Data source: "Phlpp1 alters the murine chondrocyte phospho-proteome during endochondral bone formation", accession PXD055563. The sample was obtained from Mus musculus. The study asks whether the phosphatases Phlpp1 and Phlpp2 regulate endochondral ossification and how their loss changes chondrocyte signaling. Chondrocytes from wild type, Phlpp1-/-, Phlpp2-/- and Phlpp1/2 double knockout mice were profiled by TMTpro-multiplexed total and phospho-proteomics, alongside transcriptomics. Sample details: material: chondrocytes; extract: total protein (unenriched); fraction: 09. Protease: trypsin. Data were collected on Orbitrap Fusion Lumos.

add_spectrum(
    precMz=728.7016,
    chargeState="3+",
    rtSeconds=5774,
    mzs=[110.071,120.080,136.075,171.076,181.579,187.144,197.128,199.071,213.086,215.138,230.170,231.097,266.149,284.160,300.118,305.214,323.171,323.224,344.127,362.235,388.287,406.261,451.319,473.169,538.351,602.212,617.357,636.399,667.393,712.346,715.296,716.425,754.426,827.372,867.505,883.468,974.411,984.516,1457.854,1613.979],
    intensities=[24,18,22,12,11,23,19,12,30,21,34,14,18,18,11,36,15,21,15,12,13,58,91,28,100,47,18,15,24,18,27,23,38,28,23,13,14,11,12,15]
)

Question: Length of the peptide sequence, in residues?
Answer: Residue count: 17.

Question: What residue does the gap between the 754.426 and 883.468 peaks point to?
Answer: Spacing 129.042 -> glutamate (E), residue mass 129.043.

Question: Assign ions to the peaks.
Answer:
  451.319 y1
  538.351 y2
  667.393 y3
  754.426 y4
  883.468 y5
  984.516 y6
  215.138 b2
  974.411 b9
  197.128 b2-H2O
  284.160 b3-H2O
  187.144 a2
  344.127 int(PDM)
  473.169 int(PDME)
  602.212 int(PDMEE)
  715.296 int(PDMEEI)
  305.214 intact tag

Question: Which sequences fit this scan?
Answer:
1) ITSAPDMEEILTESESK(tmtpro) | very strong

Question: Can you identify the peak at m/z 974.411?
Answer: The ion b9 gives the peak at m/z 974.411; it corresponds to the first 9 residues (ITSAPDMEE), charge 1+.

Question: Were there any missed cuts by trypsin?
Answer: The peptide contains none.

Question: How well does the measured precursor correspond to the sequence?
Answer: From the calculated m/z, 728.7019, an error of -0.5 ppm follows.

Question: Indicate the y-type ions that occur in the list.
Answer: y1, y2, y3, y4, y5 and y6.